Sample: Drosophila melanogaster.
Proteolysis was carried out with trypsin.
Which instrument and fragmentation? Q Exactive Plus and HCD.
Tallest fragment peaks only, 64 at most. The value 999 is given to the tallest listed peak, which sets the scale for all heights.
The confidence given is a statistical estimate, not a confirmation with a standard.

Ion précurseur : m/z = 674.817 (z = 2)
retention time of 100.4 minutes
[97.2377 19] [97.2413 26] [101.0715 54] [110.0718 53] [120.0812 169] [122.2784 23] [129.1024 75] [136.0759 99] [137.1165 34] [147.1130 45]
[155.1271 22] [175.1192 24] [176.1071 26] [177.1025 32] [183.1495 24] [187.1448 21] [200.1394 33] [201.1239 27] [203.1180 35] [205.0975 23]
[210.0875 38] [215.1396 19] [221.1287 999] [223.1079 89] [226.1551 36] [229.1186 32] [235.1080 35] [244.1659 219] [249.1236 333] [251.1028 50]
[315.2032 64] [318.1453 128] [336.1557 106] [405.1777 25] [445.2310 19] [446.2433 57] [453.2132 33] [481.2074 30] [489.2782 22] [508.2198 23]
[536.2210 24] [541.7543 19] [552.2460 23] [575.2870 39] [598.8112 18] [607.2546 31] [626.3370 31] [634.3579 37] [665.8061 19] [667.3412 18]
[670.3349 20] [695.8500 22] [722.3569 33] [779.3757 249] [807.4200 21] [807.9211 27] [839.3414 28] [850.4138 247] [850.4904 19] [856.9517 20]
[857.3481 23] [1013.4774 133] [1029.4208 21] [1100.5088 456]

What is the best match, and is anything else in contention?
TFSYAGFEMAPK
Conf.: near certain
Also possible: none found

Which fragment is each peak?
147.1130  y(1) +K
244.1659  y(2) +P
315.2032  y(3) +A
446.2433  y(4) +M
575.2870  y(5) +E
722.3569  y(6) +F
779.3757  y(7) +G
850.4138  y(8) +A
1013.4774  y(9) +Y
1100.5088  y(10) +S
249.1236  b(2) +TF
336.1557  b(3) +S
129.1024  y(1)-18
226.1551  y(2)-18
541.7543  y(10)-18^2
318.1453  b(3)-18
481.2074  b(4)-18
552.2460  b(5)-18
221.1287  a(2)
665.8061  prec-18^2
177.1025  int(GF-28)
205.0975  int(GF)
223.1079  int(SY-28)
235.1080  int(FS)
251.1028  int(SY)
405.1777  int(AGFE)
120.0812  imm. F
136.0759  imm. Y

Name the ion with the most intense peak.
The m/z 221.1287 peak is a(2), meaning the first 2 residues (TF), charge 1+, minus CO.

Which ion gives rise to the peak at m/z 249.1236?
Ion b(2) is the peak at m/z 249.1236: the first 2 residues (TF), charge 1+.

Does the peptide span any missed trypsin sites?
It has none.